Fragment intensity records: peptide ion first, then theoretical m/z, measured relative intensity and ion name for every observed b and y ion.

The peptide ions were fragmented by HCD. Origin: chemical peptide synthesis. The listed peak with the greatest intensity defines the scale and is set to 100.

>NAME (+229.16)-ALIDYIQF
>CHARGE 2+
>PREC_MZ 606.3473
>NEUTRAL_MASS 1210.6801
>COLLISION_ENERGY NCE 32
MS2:
805.466 (100) "b5";
642.402 (76) "b4";
918.550 (33) "b6";
294.145 (8) "y2";
527.375 (7) "b3";
166.086 (6) "y1";
414.291 (6) "b2";
301.207 (3) "b1";
1046.608 (3) "b7"

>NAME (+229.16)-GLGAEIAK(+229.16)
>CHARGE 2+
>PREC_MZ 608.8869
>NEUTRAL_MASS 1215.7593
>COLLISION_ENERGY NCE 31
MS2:
657.377 (100) "b5";
447.313 (79) "y2";
376.276 (77) "y1";
560.397 (75) "y3";
400.276 (74) "b2";
817.498 (74) "y6";
770.461 (56) "b6";
287.192 (49) "b1";
528.334 (43) "b4";
841.498 (43) "b7";
689.440 (37) "y4";
457.297 (31) "b3";
930.582 (25) "y7";
760.477 (22) "y5"

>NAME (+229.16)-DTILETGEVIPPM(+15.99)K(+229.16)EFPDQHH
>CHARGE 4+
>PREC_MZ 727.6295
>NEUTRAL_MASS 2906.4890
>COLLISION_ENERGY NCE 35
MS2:
804.396 (100) "y11^2";
801.456 (55) "b5";
1088.567 (53) "b8";
156.077 (52) "y1";
559.329 (52) "b3";
672.413 (52) "b4";
536.599 (31) "y11^3";
1187.636 (23) "b9";
755.869 (15) "y10^2";
902.503 (15) "b6";
446.245 (13) "b2";
633.274 (13) "y5";
860.938 (13) "y12^2";
959.525 (13) "b7";
421.194 (11) "y3";
293.136 (9) "y2";
345.197 (5) "b1";
780.342 (4) "y6";
1300.720 (4) "b10";
504.249 (3) "y10^3";
633.825 (2) "y8^2";
707.343 (2) "y9^2";
910.472 (2) "y13^2";
1003.504 (2) "y15^2";
1607.784 (1) "y11"

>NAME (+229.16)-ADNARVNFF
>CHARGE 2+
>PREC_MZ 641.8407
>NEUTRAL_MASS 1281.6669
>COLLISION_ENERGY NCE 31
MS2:
867.447 (100) "y7";
416.234 (79) "b2";
530.277 (37) "b3";
485.767 (36) "b7^2";
379.211 (32) "b5^2";
982.474 (32) "y8";
601.314 (27) "b4";
313.155 (25) "y2";
559.301 (21) "b8^2";
301.207 (18) "b1";
753.404 (16) "y6";
166.086 (12) "y1";
757.415 (5) "b5";
970.527 (5) "b7"

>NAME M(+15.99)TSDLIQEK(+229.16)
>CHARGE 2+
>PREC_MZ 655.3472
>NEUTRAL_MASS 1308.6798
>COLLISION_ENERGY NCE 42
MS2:
376.276 (100) "y1";
633.377 (80) "y3";
505.318 (59) "y2";
249.090 (54) "b2";
746.461 (39) "y4";
451.149 (33) "b4";
859.545 (11) "y5";
1061.604 (6) "y7";
974.572 (5) "y6";
336.122 (4) "b3";
564.233 (4) "b5"

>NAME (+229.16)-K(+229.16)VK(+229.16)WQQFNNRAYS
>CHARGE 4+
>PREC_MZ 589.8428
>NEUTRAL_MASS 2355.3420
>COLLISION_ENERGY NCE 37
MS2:
453.302 (100) "b5^3";
495.988 (87) "b6^3";
348.590 (52) "b3^3";
621.040 (51) "b9^3";
410.616 (45) "b4^3";
583.026 (44) "b8^3";
294.218 (43) "b1^2";
724.337 (42) "y6";
871.406 (41) "y7";
545.011 (31) "b7^3";
999.464 (30) "y8";
679.450 (24) "b5^2";
269.113 (21) "y2";
522.381 (21) "b3^2";
610.294 (21) "y5";
343.752 (17) "b2^2";
743.479 (16) "b6^2";
673.074 (15) "b10^3";
106.050 (13) "y1";
615.420 (13) "b4^2";
587.428 (12) "b1";
1127.523 (12) "y9";
1313.602 (9) "y10";
835.934 (8) "y11^2";
496.251 (7) "y4";
817.013 (6) "b7^2"

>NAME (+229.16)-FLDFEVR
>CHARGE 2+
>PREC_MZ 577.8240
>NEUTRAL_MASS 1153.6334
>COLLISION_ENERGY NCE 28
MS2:
274.187 (100) "y2";
605.350 (55) "b3";
550.298 (48) "y4";
881.461 (36) "b5";
175.119 (26) "y1";
377.239 (7) "b1";
980.529 (6) "b6";
752.418 (5) "b4";
490.323 (4) "b2";
778.409 (3) "y6";
665.325 (2) "y5"

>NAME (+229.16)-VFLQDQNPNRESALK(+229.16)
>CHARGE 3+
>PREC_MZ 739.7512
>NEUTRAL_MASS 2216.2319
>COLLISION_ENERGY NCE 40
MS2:
329.239 (100) "b1";
476.307 (89) "b2";
832.477 (87) "b5";
693.389 (83) "y10^2";
376.276 (72) "y1";
589.391 (55) "b3";
647.429 (44) "y4";
489.360 (37) "y2";
945.008 (34) "y14^2";
717.450 (33) "b4";
776.472 (31) "y5";
560.397 (29) "y3";
1074.578 (26) "b7";
960.535 (22) "b6";
871.473 (20) "y13^2";
572.338 (19) "y8^2";
814.931 (13) "y12^2";
1046.616 (10) "y7";
1143.668 (9) "y8";
629.359 (7) "y9^2";
750.902 (7) "y11^2";
1385.770 (7) "y10";
466.790 (6) "y6^2";
829.428 (6) "b12^2";
921.489 (6) "b14^2";
721.391 (5) "b10^2";
785.912 (5) "b11^2";
864.947 (5) "b13^2";
1257.711 (5) "y9";
1570.818 (3) "b11";
523.811 (2) "y7^2"